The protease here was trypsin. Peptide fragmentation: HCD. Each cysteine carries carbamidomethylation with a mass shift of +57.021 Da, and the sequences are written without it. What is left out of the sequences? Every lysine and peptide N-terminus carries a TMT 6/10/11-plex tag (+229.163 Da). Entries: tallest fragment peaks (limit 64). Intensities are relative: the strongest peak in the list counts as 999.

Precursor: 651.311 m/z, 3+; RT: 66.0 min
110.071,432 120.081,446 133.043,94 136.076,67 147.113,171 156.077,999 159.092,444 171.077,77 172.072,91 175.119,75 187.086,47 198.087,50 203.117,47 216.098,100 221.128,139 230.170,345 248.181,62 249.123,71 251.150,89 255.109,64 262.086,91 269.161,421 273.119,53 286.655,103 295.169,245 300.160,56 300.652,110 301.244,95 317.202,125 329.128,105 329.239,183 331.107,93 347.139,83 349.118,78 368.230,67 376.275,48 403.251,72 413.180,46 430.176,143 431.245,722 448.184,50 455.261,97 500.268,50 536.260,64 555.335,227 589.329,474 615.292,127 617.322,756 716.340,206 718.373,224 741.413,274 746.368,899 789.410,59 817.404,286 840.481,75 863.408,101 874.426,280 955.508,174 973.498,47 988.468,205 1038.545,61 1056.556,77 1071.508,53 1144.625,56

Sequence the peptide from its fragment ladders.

The precursor ion at m/z 651.311 carries charge 3+, so its neutral mass is 1950.911 Da.

From the C-terminus, the y series, with water plus one proton (19.018) as its origin:
y1 156.077: +137.059 = H
y2 269.161: +113.084 = L/I
y3 368.230: +99.069 = V
y4 455.261: +87.031 = S
y5 615.292: +160.031 = C(+57.02)
y6 716.340: +101.048 = T
y7 863.408: +147.068 = F
Subtract the last y ion from the whole peptide (MH+): 1088.51 = a stretch of undetermined residues

The b series is read from the N-terminus and starts from a proton (1.007):
b1 317.202: +316.195 = S with the terminal +229.16
b2 431.245: +114.043 = N
b3 617.322: +186.077 = W
b4 746.368: +129.046 = E
b5 817.404: +71.036 = A
b6 874.426: +57.022 = G
b7 988.468: +114.042 = N

b 988.468 plus y 863.408 differs from the neutral mass plus two protons by 101.05 = T

It matches SNWEAGNTFTCSVLH, which is 1950.910 Da by calculation. Telling L from I takes more than these masses.

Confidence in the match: secure, 99%
Fragment annotation: 156.077 (y1), 269.161 (y2), 368.230 (y3), 455.261 (y4), 615.292 (y5), 716.340 (y6), 863.408 (y7), 317.202 (b1), 431.245 (b2), 617.322 (b3), 746.368 (b4), 817.404 (b5), 874.426 (b6), 988.468 (b7), 251.150 (y2-H2O), 1071.508 (b8-H2O), 403.251 (a2), 589.329 (a3), 718.373 (a4), 789.410 (a5), 172.072 (int. GN), 198.087 (int. NT-H2O), 216.098 (int. NT), 221.128 (int. TF-CO), 249.123 (int. TF), 255.109 (int. GNT-H2O), 262.086 (int. TC), 273.119 (int. GNT), 329.128 (int. CSV-H2O), 331.107 (int. TCS-H2O), 347.139 (int. CSV), 349.118 (int. TCS), 448.184 (int. TCSV), 110.071 (immonium H), 120.081 (immonium F), 133.043 (immonium C(cam)), 159.092 (immonium W), 230.170 (tag ion)